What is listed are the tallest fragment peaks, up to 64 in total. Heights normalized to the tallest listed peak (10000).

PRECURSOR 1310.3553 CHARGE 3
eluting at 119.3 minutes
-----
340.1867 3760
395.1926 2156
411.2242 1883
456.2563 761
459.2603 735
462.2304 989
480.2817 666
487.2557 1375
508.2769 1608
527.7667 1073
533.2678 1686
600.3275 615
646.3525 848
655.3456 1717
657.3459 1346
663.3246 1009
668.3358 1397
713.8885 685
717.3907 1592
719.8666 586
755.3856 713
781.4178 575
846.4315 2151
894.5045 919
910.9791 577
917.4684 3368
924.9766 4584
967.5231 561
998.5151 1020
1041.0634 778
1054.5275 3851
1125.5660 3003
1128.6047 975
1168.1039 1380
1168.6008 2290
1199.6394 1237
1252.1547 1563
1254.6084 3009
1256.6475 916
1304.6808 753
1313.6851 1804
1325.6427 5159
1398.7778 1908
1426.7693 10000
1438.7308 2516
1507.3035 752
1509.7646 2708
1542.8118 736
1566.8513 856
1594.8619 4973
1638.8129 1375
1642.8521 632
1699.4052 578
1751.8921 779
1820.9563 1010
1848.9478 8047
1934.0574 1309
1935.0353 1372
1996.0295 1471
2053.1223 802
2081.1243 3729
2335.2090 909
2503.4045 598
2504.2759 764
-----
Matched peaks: 462.2304 is y4, 533.2678 is y5 +A, 646.3525 is y6 +L, 717.3907 is y7 +A, 846.4315 is y8 +E, 917.4684 is y9 +A, 1054.5275 is y10 +H, 527.7667 is y10++, 1125.5660 is y11 +A, 1254.6084 is y12 +E, 1325.6427 is y13 +A, 663.3246 is y13++, 1438.7308 is y14 +I, 719.8666 is y14++, 1509.7646 is y15 +A, 755.3856 is y15++, 1638.8129 is y16 +E, 1751.8921 is y17 +L, 1848.9478 is y18 +P, 924.9766 is y18++, 1996.0295 is y19 +F, 998.5151 is y19++, 2335.2090 is y22 +PEL, 1168.1039 is y22++, 1252.1547 is y24++ +PA, 456.2563 is b4, 668.3358 is b6 +PD, 781.4178 is b7 +I, 894.5045 is b8 +L, 1128.6047 is b10 +SF, 1199.6394 is b11 +A, 600.3275 is b11++, 1313.6851 is b13 +GG, 657.3459 is b13++, 1426.7693 is b14 +L, 713.8885 is b14++, 1594.8619 is b16 +PA, 1820.9563 is b18 +PE, 910.9791 is b18++, 967.5231 is b19++ +L, 2081.1243 is b20 +F, 1041.0634 is b20++, 1398.7778 is a14, 2053.1223 is a20, 1304.6808 is prec-NH3+++, 340.1867 is internal PEL, 395.1926 is internal PAPE, 411.2242 is internal APEL, 487.2557 is internal PELF, 508.2769 is internal PAPEL, 655.3456 is internal PAPELF, 1168.6008 is y22++ isotope
Rank 1: VAERPDILSFAGGLPAPELFPLEAIAEAHAEALATEGR (99%)
Mass error: +1.8 ppm; Matched intensity: 91%; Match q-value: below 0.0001; Source protein: Aminotransferase, class I and II family protein (MXAN_0212, Q1DFS9); Residues: 36-73; Species: Myxococcus xanthus; Precursor neutral mass: 3928.044 Da; Residues the ladder does not order: V1-R4, P5-D6, S9-F10, P15-A16, P17-E18, T35-R38

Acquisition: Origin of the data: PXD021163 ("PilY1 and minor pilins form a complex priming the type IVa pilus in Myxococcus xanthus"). organism=Myxococcus xanthus DK 1622. Conditions of this sample: strain: DK1622 derivative. Digestion: trypsin. Measurements were performed with Q Exactive as the instrument.